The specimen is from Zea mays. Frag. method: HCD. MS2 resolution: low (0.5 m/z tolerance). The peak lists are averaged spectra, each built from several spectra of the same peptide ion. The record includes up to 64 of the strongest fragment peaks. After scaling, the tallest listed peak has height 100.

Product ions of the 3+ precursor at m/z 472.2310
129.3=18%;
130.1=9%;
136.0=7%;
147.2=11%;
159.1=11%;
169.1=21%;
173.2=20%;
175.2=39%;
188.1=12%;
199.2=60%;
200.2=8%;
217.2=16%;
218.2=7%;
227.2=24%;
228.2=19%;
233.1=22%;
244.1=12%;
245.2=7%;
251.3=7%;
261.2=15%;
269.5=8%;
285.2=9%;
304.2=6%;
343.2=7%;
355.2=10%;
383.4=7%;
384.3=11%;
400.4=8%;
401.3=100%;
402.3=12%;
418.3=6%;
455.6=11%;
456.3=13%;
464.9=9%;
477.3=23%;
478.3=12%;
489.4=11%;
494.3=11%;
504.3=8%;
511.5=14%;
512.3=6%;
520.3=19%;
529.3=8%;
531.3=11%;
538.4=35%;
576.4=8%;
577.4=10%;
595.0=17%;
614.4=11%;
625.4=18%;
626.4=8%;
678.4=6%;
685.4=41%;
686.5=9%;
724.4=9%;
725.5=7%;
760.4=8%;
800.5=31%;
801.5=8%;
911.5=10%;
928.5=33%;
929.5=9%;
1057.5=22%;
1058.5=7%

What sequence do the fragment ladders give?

The precursor, m/z 472.2310 with charge state 3+, has neutral mass 1413.671 Da.

y ions, from the C-terminus, starting at water plus a proton (19.018):
y1 175.2: +156.2 = R
y2 304.2: +129.0 = E
y3 401.3: +97.1 = P
y4 538.4: +137.1 = H
y5 685.4: +147.0 = F
y6 800.5: +115.1 = D
y7 928.5: +128.0 = K/Q
y8 1057.5: +129.0 = E
Beyond the last y ion, up to the whole peptide (MH+): 357.2 = an unread stretch

Partial sequence: <gap 357.2>E(K/Q)DFHPER.

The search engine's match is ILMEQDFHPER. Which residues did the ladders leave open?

357.2 = ILM (calculated 357.209)
Whole peptide: calculated 1413.671 Da, measured 1413.671.

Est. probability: 0.99
What each peak is: 401.3 is y(3) | 199.2 is a(2) | 685.4 is y(5) | 175.2 is y(1) | 538.4 is y(4) | 928.5 is y(7) | 800.5 is y(6) | 227.2 is b(2) | 1057.5 is y(8) | 520.3 is y(4)-18 or y(8)-18(2+) | 595.0 is y(9)(2+) | 402.3 is y(3) isotope | 384.3 is y(3)-17 | 911.5 is y(7)-17 | 464.9 is y(7)(2+) | 929.5 is y(7) isotope | 686.5 is y(5) isotope | 801.5 is y(6) isotope | 529.3 is y(8)(2+) | 1058.5 is y(8) isotope | 383.4 is y(3)-18 | 343.2 is y(5)(2+) | 304.2 is y(2)